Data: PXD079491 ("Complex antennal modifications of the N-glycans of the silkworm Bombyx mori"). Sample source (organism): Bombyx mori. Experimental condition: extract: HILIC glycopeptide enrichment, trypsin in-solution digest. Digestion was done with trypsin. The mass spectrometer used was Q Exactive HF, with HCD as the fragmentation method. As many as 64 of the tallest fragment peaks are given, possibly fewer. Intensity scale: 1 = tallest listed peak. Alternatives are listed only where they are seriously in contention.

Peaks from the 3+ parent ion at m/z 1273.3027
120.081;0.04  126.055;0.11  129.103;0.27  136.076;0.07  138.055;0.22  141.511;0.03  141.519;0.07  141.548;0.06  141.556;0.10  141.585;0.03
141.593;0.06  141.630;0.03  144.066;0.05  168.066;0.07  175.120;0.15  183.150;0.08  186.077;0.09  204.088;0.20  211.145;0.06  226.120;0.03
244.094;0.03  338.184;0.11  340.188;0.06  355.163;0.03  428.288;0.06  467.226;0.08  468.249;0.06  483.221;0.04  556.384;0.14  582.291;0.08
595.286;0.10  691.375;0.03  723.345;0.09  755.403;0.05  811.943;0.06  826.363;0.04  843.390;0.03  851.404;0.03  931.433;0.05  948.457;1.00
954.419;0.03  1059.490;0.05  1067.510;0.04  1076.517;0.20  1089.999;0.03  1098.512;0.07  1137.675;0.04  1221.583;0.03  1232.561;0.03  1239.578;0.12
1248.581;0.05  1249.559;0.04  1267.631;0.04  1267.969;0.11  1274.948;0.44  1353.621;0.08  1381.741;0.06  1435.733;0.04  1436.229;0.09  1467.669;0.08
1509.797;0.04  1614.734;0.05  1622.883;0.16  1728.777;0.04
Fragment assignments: 948.457 is y7 | 1076.517 is y8 | 1622.883 is b14 | 175.120 is y1 | 556.384 is b5 | 1239.578 is y9 | 1267.969 is precursor-NH3+++ iso1 | 338.184 is y2 | 595.286 is y4 | 1436.229 is b24++ iso1 | 723.345 is y5 | 1467.669 is y11 | 1353.621 is y10 | 582.291 is int. PEQQV | 467.226 is y3 | 136.076 is imm. Y | 1098.512 is y17++ | 340.188 is int. PLE | 211.145 is b2-NH3 | 1381.741 is b12 | 468.249 is int. PLEQ | 811.943 is b14++ | 428.288 is b4 | 931.433 is y7-NH3 | 1059.490 is y8-NH3 | 1614.734 is y12 | 755.403 is b13++ | 1267.631 is precursor-NH3+++ | 120.081 is imm. F | 1435.733 is b24++ | 1509.797 is b13 | 1137.675 is b10 | 1728.777 is y13 | 483.221 is int. PEQQ | 244.094 is int. DQ | 1089.999 is y17-NH3++ | 691.375 is b12++ | 226.120 is int. QP | 851.404 is y6 | 355.163 is int. PEQ
Best match: KVSLKPEQQVEDQLPLEQNFNNYQPQQQEYR
Certainty: 99%
Modified residues: none
Formula: C167H257N47O56
Calculated monoisotopic mass: 3816.8707 Da
Precursor mass error: +4.1 ppm
Share of listed intensity explained: 63%
Stretches of unproven order: K1-L4, P6-V10, E11-D12, P15-Q18